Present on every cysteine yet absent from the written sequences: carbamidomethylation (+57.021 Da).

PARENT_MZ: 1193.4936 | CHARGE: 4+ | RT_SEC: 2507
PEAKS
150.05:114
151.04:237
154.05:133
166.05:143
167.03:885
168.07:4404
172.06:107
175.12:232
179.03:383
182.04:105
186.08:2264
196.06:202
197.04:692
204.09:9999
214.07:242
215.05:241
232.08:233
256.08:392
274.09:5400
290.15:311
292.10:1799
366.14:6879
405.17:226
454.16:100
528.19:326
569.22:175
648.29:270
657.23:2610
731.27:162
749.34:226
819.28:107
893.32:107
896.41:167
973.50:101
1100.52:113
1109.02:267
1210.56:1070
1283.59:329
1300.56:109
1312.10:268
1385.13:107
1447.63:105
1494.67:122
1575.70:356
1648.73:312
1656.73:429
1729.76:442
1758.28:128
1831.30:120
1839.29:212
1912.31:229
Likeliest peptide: SLGSGGSVSQLFSN[+2553.9097]FTGSVDDR
Match confidence: very likely, 90%
Mods: an N-glycan of composition HexNAc5Hex5Fuc1NeuAc2 on N14
Calculated mass: 4769.9443 Da
Precursor error: +0.2 ppm
Explained intensity: 83%
Order taken from the database: S1-L11, F12-N14, G17-V19
Marked peaks:
y1	175.12
y2	290.15
y3	405.17
y6	648.29
y7	749.34
y8	896.41
b11	973.50
HexNAc-2H2O	168.07
HexNAc-H2O	186.08
HexNAc	204.09
NeuAc-H2O	274.09
NeuAc	292.10
HexHexNAc	366.14
Hex2HexNAc	528.19
HexHexNAcNeuAc	657.23
Y0++	1109.02
Y1++	1210.56
Y1+Fuc++	1283.59
Y2++	1312.10
Y2+Fuc++	1385.13

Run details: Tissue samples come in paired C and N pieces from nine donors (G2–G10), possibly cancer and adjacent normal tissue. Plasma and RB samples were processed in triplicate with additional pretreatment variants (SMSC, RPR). Cleavage enzyme: trypsin. MS/MS fragmentation: HCD.